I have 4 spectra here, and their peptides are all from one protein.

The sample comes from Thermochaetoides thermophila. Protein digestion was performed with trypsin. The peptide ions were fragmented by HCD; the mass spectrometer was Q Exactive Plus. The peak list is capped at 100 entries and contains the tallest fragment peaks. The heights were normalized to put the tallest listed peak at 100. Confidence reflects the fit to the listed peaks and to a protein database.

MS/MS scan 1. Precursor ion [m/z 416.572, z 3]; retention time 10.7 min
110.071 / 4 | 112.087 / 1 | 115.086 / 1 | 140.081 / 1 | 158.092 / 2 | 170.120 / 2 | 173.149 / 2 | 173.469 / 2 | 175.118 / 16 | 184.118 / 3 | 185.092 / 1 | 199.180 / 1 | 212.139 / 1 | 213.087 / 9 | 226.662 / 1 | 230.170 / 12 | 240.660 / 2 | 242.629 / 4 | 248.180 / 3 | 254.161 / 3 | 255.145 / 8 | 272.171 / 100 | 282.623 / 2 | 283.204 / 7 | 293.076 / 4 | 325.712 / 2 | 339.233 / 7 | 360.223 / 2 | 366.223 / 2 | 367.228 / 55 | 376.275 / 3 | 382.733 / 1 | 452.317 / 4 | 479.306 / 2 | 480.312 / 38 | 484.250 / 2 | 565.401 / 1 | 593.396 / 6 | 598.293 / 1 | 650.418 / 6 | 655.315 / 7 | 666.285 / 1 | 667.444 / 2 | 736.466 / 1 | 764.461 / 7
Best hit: (tmt)-HLIGNPDPR
Match confidence: high
Labelled peaks: 175.12: y1; 272.17: y2; 484.25: y4; 242.63: y4++; 598.29: y5; 655.32: y6; 367.23: b1; 184.12: b1++; 480.31: b2; 240.66: b2++; 593.40: b3; 650.42: b4; 325.71: b4++; 764.46: b5; 382.73: b5++; 158.09: y1-NH3; 254.16: y2-H2O; 255.15: y2-NH3; 339.23: a1; 452.32: a2; 565.40: a3; 736.47: a5; 185.09: PD-CO internal; 213.09: PD internal; 110.07: imm H; 112.09: imm R-NH3; 230.17: intact tag

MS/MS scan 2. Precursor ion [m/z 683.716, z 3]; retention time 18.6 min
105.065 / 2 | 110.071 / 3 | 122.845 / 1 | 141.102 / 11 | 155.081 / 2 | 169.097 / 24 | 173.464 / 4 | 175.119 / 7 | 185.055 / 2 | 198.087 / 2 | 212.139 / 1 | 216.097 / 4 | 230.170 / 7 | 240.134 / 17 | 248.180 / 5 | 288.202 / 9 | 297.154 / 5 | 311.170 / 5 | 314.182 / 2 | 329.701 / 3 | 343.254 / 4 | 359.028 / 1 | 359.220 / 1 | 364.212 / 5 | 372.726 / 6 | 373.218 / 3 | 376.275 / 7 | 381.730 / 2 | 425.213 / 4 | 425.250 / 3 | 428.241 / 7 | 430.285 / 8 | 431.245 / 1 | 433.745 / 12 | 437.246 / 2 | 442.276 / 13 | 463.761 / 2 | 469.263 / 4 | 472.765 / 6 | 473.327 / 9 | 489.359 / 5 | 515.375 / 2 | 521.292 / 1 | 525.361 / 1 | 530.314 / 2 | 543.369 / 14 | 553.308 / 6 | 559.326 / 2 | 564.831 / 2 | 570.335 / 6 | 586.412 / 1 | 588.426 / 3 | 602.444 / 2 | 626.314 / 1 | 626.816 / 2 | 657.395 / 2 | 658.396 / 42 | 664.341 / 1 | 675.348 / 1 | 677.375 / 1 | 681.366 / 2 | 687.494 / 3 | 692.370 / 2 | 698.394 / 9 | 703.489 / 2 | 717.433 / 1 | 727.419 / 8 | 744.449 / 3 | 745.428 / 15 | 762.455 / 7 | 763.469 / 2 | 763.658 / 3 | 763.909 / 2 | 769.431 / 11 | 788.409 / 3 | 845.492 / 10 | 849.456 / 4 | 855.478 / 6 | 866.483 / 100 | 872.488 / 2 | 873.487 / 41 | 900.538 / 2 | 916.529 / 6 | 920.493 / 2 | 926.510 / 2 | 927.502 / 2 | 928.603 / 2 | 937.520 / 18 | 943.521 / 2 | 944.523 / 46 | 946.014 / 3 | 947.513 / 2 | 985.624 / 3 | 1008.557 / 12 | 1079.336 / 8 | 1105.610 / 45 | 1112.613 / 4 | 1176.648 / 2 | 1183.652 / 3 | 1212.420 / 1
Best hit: (tmt)-LSLDSQAPAAPAQQPAVR
Match confidence: high
Labelled peaks: 175.12: y1; 442.28: y4; 570.34: y5; 698.39: y6; 769.43: y7; 866.48: y8; 433.75: y8++; 937.52: y9; 469.26: y9++; 1008.56: y10; 1105.61: y11; 553.31: y11++; 1176.65: y12; 343.25: b1; 430.29: b2; 543.37: b3; 658.40: b4; 745.43: b5; 873.49: b6; 944.52: b7; 1112.61: b9; 1183.65: b10; 425.25: y4-NH3; 681.37: y6-NH3; 849.46: y8-NH3; 920.49: y9-NH3; 525.36: b3-H2O; 727.42: b5-H2O; 855.48: b6-H2O; 926.51: b7-H2O; 927.50: b7-NH3; 515.38: a3; 717.43: a5; 845.49: a6; 916.53: a7; 141.10: AP-CO internal; 169.10: AP internal; 198.09: SQ-H2O internal; 216.10: SQ internal; 240.13: APA internal; 297.15: QAP internal; 311.17: APAA internal; 425.21: PAQQ internal; 230.17: intact tag

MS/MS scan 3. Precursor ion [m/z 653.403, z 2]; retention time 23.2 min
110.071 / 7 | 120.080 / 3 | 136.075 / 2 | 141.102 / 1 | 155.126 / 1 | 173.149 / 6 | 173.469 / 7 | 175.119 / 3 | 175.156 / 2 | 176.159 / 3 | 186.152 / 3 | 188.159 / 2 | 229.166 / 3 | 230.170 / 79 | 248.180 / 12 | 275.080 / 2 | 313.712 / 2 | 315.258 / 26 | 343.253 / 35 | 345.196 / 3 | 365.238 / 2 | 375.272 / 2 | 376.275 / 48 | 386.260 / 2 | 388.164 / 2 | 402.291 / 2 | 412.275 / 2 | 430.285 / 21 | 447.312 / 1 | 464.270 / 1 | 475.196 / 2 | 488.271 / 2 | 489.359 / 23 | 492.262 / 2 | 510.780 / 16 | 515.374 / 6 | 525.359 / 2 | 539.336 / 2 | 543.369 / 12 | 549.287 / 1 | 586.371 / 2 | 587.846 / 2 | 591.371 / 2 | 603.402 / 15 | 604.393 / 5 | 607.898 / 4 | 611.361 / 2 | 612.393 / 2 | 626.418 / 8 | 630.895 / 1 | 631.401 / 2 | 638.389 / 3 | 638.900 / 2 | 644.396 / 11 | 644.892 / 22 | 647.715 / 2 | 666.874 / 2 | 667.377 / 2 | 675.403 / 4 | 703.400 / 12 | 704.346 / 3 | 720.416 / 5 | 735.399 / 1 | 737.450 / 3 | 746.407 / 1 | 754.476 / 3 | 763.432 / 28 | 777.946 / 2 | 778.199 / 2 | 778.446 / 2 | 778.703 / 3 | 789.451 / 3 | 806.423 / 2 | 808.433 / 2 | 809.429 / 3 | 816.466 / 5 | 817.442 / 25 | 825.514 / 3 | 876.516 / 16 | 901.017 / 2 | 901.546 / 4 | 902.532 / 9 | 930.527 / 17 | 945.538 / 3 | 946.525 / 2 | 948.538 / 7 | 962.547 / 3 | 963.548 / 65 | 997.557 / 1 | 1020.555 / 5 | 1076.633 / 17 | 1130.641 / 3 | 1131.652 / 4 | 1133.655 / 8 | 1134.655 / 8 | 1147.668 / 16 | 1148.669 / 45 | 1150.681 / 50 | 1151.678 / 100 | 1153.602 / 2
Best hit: (tmt)-ISLC(cam)NIK(tmt)
Match confidence: high
Labelled peaks: 376.28: y1; 489.36: y2; 603.40: y3; 763.43: y4; 876.52: y5; 963.55: y6; 343.25: b1; 430.29: b2; 543.37: b3; 703.40: b4; 817.44: b5; 930.53: b6; 586.37: y3-NH3; 746.41: y4-NH3; 945.54: y6-H2O; 946.53: y6-NH3; 412.28: b2-H2O; 525.36: b3-H2O; 315.26: a1; 402.29: a2; 515.37: a3; 675.40: a4; 789.45: a5; 902.53: a6; 644.40: precursor-H2O++; 644.89: precursor-NH3++; 275.08: C(cam)N internal; 388.16: LC(cam)N internal; 475.20: SLC(cam)N internal; 230.17: intact tag

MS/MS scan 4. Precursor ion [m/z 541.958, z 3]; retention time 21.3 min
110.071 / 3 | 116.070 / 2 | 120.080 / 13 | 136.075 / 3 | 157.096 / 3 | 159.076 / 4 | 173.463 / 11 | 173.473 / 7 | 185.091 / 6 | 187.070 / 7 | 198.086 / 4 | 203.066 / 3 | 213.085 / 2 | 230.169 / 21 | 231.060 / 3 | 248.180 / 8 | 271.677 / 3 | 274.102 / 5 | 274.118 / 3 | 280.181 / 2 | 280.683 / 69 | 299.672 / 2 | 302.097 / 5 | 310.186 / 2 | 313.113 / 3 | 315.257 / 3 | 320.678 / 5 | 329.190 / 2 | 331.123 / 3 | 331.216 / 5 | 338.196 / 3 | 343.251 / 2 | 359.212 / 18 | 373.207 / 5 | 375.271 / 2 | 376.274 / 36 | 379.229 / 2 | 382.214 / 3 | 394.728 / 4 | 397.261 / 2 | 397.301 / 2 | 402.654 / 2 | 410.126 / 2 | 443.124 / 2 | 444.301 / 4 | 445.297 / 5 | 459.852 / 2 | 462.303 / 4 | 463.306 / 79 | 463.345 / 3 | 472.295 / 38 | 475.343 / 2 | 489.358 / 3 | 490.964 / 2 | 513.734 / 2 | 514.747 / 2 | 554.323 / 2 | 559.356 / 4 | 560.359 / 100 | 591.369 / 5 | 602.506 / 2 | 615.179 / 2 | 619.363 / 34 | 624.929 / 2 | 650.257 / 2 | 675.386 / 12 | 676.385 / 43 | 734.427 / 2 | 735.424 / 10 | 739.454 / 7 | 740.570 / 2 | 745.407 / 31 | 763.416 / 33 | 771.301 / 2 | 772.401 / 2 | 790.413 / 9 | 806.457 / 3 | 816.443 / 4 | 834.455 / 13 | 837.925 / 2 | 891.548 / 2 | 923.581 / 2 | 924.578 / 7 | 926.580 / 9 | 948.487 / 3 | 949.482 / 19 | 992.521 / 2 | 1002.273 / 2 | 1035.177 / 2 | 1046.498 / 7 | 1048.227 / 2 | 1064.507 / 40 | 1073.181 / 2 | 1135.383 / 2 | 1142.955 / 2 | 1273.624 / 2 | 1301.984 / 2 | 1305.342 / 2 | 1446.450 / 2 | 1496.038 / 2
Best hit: (tmt)-ELFGSADDPSK(tmt)
Match confidence: high
Labelled peaks: 376.27: y1; 463.31: y2; 560.36: y3; 280.68: y3++; 675.39: y4; 338.20: y4++; 790.41: y5; 948.49: y7; 359.21: b1; 472.30: b2; 619.36: b3; 676.39: b4; 763.42: b5; 834.46: b6; 949.48: b7; 1064.51: b8; 445.30: y2-H2O; 271.68: y3-H2O++; 329.19: y4-H2O++; 772.40: y5-H2O; 745.41: b5-H2O; 816.44: b6-H2O; 1046.50: b8-H2O; 331.22: a1; 444.30: a2; 591.37: a3; 735.42: a5; 806.46: a6; 157.10: PS-CO internal; 159.08: SA internal; 185.09: PS internal; 187.07: AD internal; 203.07: DD-CO internal; 213.09: DP internal; 231.06: DD internal; 274.10: SAD internal; 302.10: ADD internal; 331.12: GSAD internal; 120.08: imm F; 230.17: intact tag

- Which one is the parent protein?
  ATP-dependent RNA helicase DED1 (CTHT_0065070, G0SG53, Chaetomium thermophilum).

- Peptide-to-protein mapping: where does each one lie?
  LSLDSQAPAAPAQQPAVR (12-29), HLIGNPDPR (130-138), ELFGSADDPSK (142-152), ISLCNIK (333-339).

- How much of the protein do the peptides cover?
  Coverage by residue: 45 of 658 (7%).